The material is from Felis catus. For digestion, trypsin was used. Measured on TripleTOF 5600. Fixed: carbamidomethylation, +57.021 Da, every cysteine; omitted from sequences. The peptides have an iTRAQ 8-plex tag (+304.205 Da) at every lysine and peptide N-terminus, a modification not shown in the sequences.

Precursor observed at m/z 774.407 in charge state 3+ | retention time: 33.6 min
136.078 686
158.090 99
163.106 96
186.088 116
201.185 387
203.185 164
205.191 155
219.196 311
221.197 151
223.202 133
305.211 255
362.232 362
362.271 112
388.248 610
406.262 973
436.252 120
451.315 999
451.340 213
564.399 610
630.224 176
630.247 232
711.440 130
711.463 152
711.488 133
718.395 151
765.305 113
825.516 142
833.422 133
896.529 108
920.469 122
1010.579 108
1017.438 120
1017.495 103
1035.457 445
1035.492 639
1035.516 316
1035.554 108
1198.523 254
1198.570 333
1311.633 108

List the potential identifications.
{"TPSQDSDYINANFIK": "99%"}

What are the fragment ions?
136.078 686 immonium Y
158.090 99 internal NA-CO
163.106 96 none
186.088 116 internal NA
201.185 387 none
203.185 164 none
205.191 155 none
219.196 311 none
221.197 151 none
223.202 133 none
305.211 255 whole tag
362.232 362 none
362.271 112 none
388.248 610 none
406.262 973 b1
436.252 120 none
451.315 999 y1
451.340 213 none
564.399 610 y2
630.224 176 none
630.247 232 none
711.440 130 none
711.463 152 y3
711.488 133 none
718.395 151 b4
765.305 113 none
825.516 142 y4
833.422 133 b5
896.529 108 none
920.469 122 b6
1010.579 108 y6
1017.438 120 none
1017.495 103 b7-H2O
1035.457 445 none
1035.492 639 b7
1035.516 316 none
1035.554 108 none
1198.523 254 none
1198.570 333 b8
1311.633 108 b9

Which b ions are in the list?
b1, b4, b5, b6, b7, b8 and b9.

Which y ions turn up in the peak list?
y1, y2, y3, y4 and y6.

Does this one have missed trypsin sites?
No.